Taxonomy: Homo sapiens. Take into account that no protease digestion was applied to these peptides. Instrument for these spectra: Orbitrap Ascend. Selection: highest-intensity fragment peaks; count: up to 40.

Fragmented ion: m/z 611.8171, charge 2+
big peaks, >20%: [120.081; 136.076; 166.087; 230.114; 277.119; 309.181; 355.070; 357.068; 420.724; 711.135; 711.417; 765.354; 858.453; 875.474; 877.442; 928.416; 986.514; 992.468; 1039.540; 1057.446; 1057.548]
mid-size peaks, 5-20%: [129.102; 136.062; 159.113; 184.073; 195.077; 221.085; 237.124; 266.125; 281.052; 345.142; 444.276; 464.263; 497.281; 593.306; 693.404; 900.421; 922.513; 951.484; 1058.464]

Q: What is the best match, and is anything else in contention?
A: {"RPGVSLTM(+15.99)QAF": "99%"}

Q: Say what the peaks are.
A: 166.087 -> y(1), 237.124 -> y(2), 497.281 -> b(5), 711.417 -> b(7), 858.453 -> b(8), 986.514 -> b(9), 1057.548 -> b(10), 693.404 -> b(7)-H2O, 420.724 -> b(8)-H2O++, 922.513 -> b(9)-CH4SO, 1039.540 -> b(10)-H2O, 120.081 -> immonium F
Probable co-eluting peptide: HQVVEDGYEF (2+, m/z 611.77): 266.125 -> b(2), 464.263 -> b(4), 593.306 -> b(5), 765.354 -> b(7), 928.416 -> b(8)